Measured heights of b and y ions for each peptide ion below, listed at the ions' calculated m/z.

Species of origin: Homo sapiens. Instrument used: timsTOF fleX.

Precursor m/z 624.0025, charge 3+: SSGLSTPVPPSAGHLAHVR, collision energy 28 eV
232.0928 : 45 = b3
345.1768 : 86 = b4
432.2089 : 65 = b5
482.2834 : 63 = y4
522.7885 : 62 = y10++
533.2566 : 27 = b6
571.3149 : 100 = y11++
595.3674 : 43 = y5
620.8491 : 96 = y12++
669.3755 : 92 = y13++
719.8993 : 48 = y14++
729.3777 : 13 = b8
732.4264 : 38 = y6
763.4153 : 64 = y15++
789.4478 : 41 = y7
848.4681 : 19 = y17++
860.4849 : 27 = y8
947.5170 : 55 = y9
1044.5697 : 51 = y10
1141.6226 : 43 = y11

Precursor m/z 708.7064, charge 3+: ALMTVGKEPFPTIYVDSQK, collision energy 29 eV
316.1689 : 63 = b3
417.2166 : 47 = b4
516.2850 : 34 = b5
525.7769 : 100 = y9++
576.2988 : 55 = y5
647.8375 : 83 = y11++
701.4015 : 59 = b7
739.3621 : 55 = y6
776.4063 : 46 = y13++
804.9171 : 29 = y14++
830.4440 : 97 = b8
852.4462 : 8 = y7
854.4512 : 76 = y15++
904.9751 : 54 = y16++
927.4968 : 25 = b9
953.4938 : 69 = y8
970.4953 : 96 = y17++
1050.5466 : 62 = y9
1074.5652 : 40 = b10
1197.6150 : 36 = y10
1294.6677 : 58 = y11

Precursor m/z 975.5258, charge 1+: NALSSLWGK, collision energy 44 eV
299.1714 : 79 = b3
390.2136 : 77 = y3
503.2976 : 28 = y4
586.3195 : 73 = b6
677.3617 : 62 = y6
772.3988 : 83 = b7
790.4457 : 69 = y7
829.4203 : 100 = b8

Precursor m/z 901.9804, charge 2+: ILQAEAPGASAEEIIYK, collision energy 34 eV
310.1761 : 55 = y2
355.2340 : 57 = b3
423.2602 : 38 = y3
426.2711 : 39 = b4
536.3442 : 50 = y4
555.3137 : 39 = b5
626.3508 : 100 = b6
665.3868 : 30 = y5
723.4036 : 44 = b7
780.4250 : 27 = b8
851.4622 : 40 = b9
865.4666 : 38 = y7
938.4942 : 50 = b10
952.4986 : 25 = y8
1023.5357 : 14 = y9
1080.5571 : 33 = y10
1177.6100 : 55 = y11
1248.6471 : 33 = y12
1377.6897 : 18 = y13
1448.7268 : 6 = y14
1493.7845 : 25 = b15

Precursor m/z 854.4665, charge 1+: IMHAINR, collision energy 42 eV
382.1907 : 87 = b3
453.2278 : 96 = b4
566.3119 : 90 = b5
610.3420 : 58 = y5
680.3549 : 100 = b6

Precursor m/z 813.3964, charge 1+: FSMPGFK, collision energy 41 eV
294.1812 : 24 = y2
351.2027 : 16 = y3
448.2554 : 100 = y4
463.2010 : 10 = b4
579.2960 : 41 = y5
666.3279 : 21 = y6
667.2908 : 25 = b6

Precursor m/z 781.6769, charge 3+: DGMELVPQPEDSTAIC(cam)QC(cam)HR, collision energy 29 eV
433.1388 : 36 = b4
546.2228 : 27 = b5
645.2913 : 87 = b6
737.3141 : 14 = y12++
801.3434 : 4 = y13++
849.8698 : 100 = y14++
873.3818 : 18 = y6
899.4040 : 32 = y15++
955.9460 : 17 = y16++
1020.4673 : 25 = y17++

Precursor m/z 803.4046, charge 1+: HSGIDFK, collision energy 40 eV
294.1812 : 80 = y2
395.2037 : 78 = b4
409.2082 : 100 = y3
510.2307 : 61 = b5
522.2922 : 70 = y4
579.3137 : 69 = y5
657.2991 : 10 = b6
666.3457 : 28 = y6

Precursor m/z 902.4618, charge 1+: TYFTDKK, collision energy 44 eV
265.1183 : 100 = b2
412.1867 : 36 = b3
491.2824 : 35 = y4
513.2344 : 24 = b4
628.2613 : 28 = b5
638.3508 : 41 = y5
756.3563 : 53 = b6
801.4141 : 41 = y6

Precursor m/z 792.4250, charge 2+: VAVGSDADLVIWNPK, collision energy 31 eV
270.1812 : 81 = b3
358.2085 : 82 = y3
544.2878 : 56 = y4
657.3719 : 87 = y5
715.3257 : 46 = b8
756.4403 : 62 = y6
927.4782 : 57 = b10
1040.5623 : 100 = b11
1055.5884 : 64 = y9
1170.6154 : 63 = y10
1226.6416 : 55 = b12
1314.6688 : 25 = y12